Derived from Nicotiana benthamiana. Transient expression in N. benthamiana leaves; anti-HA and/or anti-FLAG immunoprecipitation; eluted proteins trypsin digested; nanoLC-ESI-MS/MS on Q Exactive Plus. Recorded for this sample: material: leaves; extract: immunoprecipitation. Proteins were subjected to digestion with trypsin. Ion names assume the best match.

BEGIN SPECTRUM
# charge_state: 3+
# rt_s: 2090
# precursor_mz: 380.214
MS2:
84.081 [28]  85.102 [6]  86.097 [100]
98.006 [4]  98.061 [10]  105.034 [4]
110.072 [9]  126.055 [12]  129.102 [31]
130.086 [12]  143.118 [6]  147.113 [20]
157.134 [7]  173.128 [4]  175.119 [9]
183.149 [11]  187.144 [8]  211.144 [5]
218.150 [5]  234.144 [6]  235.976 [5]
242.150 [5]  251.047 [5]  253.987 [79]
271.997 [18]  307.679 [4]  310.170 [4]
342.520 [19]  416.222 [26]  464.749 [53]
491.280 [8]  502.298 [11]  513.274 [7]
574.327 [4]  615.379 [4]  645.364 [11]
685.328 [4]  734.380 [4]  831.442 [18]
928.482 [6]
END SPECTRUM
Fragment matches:
y(1) +K: 147.113
y(2) +A: 218.150
y(6): 734.380
y(7) +P: 831.442
y(7)^2: 416.222
y(8) +P: 928.482
y(8)^2: 464.749
y(8)^3: 310.170
y(9)^2 +P: 513.274
y(9)^3: 342.520
b(2) +IP: 211.144
y(1)-18: 129.102
y(1)-17: 130.086
b(6)-17: 645.364
a(2): 183.149
internal PKEQMA: 685.328
imm K-17: 84.081
imm L/I: 86.097
Ranked matches:
- IPPPKEQMAK, 0.99
Modifications: none
Elemental formula: C51H87N13O14S
Calculated mass: 1137.6216 Da
Cleavage: one end was not made by the enzyme
Residues whose order the peaks leave open: K5-M8